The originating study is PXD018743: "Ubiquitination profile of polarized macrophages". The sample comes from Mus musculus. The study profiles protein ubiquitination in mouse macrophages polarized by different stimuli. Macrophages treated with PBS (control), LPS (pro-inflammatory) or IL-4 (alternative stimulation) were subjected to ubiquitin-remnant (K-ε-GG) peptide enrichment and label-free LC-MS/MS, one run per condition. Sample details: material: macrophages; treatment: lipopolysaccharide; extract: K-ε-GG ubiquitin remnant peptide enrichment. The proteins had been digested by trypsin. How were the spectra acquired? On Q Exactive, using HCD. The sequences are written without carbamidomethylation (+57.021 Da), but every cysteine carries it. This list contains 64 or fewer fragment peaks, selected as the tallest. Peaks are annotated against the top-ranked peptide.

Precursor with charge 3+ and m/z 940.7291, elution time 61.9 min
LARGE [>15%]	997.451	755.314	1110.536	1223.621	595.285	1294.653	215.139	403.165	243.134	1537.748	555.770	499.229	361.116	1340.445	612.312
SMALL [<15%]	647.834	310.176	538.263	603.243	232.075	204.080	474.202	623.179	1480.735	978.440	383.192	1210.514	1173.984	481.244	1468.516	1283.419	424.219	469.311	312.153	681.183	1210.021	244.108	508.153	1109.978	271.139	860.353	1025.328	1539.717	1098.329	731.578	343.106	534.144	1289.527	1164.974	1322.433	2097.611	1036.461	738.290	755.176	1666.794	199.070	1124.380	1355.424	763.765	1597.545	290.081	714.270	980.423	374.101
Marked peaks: CA-CO internal = 204.08; a2 = 215.14; CA internal = 232.08; b2 = 243.13; GW internal = 244.11; EC internal = 290.08; y2 = 310.18; ECA-H2O internal = 343.11; ECA internal = 361.12; b3 = 403.17; y3 = 424.22; LLK(+114.04) internal = 469.31; b4 = 474.20; y4 = 481.24; y8²⁺ = 499.23; CAEM(+15.99) internal = 508.15; y5 = 538.26; y9²⁺ = 555.77; y6 = 595.29; b5 = 603.24; y10²⁺ = 612.31; y11²⁺ = 647.83; y7-NH3 = 738.29; y7 = 755.31; y16²⁺ = 978.44; y8-NH3 = 980.42; y8 = 997.45; b8 = 1025.33; y9 = 1110.54; y19-H2O²⁺ = 1164.97; y19²⁺ = 1173.98; y10 = 1223.62; b10 = 1283.42; y21²⁺ = 1289.53; y11 = 1294.65; b11-H2O = 1322.43; b11 = 1340.45; y12 = 1480.74; y13 = 1537.75; b13 = 1597.55; y14 = 1666.79
Best match: LECAEM(+15.99)DCEEGWALLK(+114.04)CGGGNYK, probability 0.99
Mods: oxidation on M6 and a diglycine remnant of ubiquitin on K16; Elemental formula: C116H178N32O42S4; Calculated mass: 2819.1659 Da; Explained intensity: 88%; Backbone bonds with an ion: 19 of 22; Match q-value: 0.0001; Protein match: Antiviral innate immune response effector IFIT1 (Ifit1, Q64282); Protein positions: 133-155; Organism: Mus musculus